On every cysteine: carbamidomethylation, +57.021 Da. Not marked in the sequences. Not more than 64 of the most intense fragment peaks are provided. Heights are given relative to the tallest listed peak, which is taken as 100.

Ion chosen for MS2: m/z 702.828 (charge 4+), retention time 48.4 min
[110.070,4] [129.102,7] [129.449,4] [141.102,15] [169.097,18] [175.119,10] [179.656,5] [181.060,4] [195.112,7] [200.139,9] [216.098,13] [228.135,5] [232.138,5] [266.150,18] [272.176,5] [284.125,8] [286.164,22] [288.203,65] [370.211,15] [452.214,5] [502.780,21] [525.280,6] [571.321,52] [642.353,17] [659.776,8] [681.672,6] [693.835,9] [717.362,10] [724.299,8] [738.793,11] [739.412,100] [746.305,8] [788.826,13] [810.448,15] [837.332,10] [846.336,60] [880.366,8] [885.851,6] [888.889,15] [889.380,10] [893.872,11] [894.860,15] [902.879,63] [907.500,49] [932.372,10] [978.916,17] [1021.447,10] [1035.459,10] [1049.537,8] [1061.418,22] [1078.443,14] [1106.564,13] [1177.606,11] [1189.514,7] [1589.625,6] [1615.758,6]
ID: SQSGDRDGEEKEEEDLPPAPAPADIR
Match confidence: 99%
Formula: C115H182N34O48 | Theoretical neutral mass: 2807.2846 Da | Matched intensity: 75% | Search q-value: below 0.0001 | Protein: RNA recognition motif-containing protein (TGME49_202770, A0A125YU00) | Residues: 416-441 | Observed mass: 2807.283 Da
Annotation: int. PA-28 (141.10); int. PA (169.10); y1 (175.12); int. PP (195.11); b2 (216.10); int. PPA (266.15); int. PAD (284.13); y5^2 (286.16); y2 (288.20); y7^2 (370.21); int. PAPAD (452.21); y10^2 (502.78); y5 (571.32); y6 (642.35); b12^2 (659.78); b13^2 (724.30); y7 (739.41); b7 (746.31); b14^2 (788.83); y8 (810.45); b15-18^2 (837.33); b15^2 (846.34); b16-18^2 (893.87); b16^2 (902.88); y9 (907.50); b9 (932.37); b19^2 (1035.46); b10 (1061.42); b11 (1189.51)

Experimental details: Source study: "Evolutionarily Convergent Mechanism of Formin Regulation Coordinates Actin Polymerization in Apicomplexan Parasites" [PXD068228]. This one is from Toxoplasma gondii ME49. Sample details: strain: ME49; extract: in-gel tryptic digest. Proteins were proteolysed with trypsin. Acquisition instrument: Orbitrap Eclipse.